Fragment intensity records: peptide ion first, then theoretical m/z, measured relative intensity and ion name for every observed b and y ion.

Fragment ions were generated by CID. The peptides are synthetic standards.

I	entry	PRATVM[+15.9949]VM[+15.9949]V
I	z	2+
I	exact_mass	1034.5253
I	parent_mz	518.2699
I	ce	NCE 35
Ion m/z	int %	Ion
918.454	4	b8
771.418	27	b7
672.350	15	b6
610.294	2	y5
525.314	5	b5
511.225	3	y4
459.730	100	b8++
426.246	7	b4
386.213	17	b7++
364.190	8	y3
336.679	3	b6++
325.198	1	b3
265.122	12	y2
254.161	2	b2

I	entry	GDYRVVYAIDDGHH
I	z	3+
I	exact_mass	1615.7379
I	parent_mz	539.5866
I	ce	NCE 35
Ion m/z	int %	Ion
927.396	13	y8
924.457	48	b8
853.420	19	b7
764.332	23	y7
731.341	16	b13++
722.852	6	y12++
693.295	61	y6
690.357	35	b6
662.812	6	b12++
591.289	6	b5
580.211	100	y5
563.270	6	y10++
519.274	13	b9++
513.736	6	y9++
492.220	6	b4
465.184	26	y4
464.201	19	y8++
462.732	55	b8++
427.214	13	b7++
382.670	13	y7++
350.157	10	y3
347.151	23	y6++
345.682	6	b6++
290.609	6	y5++

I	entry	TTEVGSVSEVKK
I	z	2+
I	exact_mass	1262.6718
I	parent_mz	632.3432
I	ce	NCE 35
Ion m/z	int %	Ion
1117.573	2	b11
1061.584	24	y10
989.479	3	b10
932.541	46	y9
890.410	2	b9
833.473	100	y8
776.451	15	y7
689.419	12	y6
674.336	2	b7
590.351	22	y5
581.819	11	y11++
559.290	2	b11++
531.295	32	y10++
503.319	6	y4
488.235	2	b5
466.774	7	y9++
431.214	7	b4
417.240	2	y8++
374.276	7	y3
332.145	15	b3
275.208	5	y2
203.103	5	b2

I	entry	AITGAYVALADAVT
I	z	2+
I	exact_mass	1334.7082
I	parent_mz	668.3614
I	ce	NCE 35
Ion m/z	int %	Ion
1216.657	60	b13
1117.589	100	b12
1046.552	15	b11
931.525	65	b10
922.488	35	y9
860.488	85	b9
759.425	30	y8
747.404	50	b8
676.366	25	b7
660.356	50	y7
589.319	35	y6
577.298	30	b6
476.235	40	y5
414.235	25	b5
405.198	20	y4
286.176	15	b3

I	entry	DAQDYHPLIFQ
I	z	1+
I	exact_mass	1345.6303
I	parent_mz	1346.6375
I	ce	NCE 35
Ion m/z	int %	Ion
1231.611	6	y10
1200.568	25	b10
1053.500	72	b9
1032.515	3	y8
940.416	34	b8
917.488	19	y7
827.332	8	b7
754.425	13	y6
730.279	100	b6
617.366	41	y5
593.220	9	b5
520.313	2	y4
430.157	2	b4
407.229	2	y3